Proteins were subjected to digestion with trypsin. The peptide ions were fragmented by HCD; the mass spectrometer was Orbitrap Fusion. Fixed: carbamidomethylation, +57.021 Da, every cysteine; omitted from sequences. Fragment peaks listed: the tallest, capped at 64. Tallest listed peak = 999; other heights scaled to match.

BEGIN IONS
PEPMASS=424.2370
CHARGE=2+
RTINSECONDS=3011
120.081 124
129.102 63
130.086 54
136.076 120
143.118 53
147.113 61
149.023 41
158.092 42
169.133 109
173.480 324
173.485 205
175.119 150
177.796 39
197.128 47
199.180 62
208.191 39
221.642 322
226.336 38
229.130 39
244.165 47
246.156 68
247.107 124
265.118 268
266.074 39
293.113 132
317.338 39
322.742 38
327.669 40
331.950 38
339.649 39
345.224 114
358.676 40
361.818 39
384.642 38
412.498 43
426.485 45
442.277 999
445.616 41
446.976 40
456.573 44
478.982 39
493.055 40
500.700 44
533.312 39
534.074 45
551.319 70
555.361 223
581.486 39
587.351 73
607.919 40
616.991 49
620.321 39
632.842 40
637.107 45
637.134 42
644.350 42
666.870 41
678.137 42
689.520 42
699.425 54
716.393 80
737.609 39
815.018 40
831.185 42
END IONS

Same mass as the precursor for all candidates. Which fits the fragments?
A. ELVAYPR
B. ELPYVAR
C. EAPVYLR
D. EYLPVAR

Candidate D: EYLPVAR. Matches among the b and y ions: 1 for A, 3 for B, 1 for C and 7 for D.

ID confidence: 0.98
Assigned peaks: 442.277 is y4, 221.642 is y4++, 265.118 is a2, 555.361 is y5, 175.119 is y1, 293.113 is b2, 136.076 is imm. Y, 345.224 is y3, 169.133 is internal-PV-CO, 246.156 is y2, 197.128 is internal-PV, 158.092 is y1-NH3, 229.130 is y2-NH3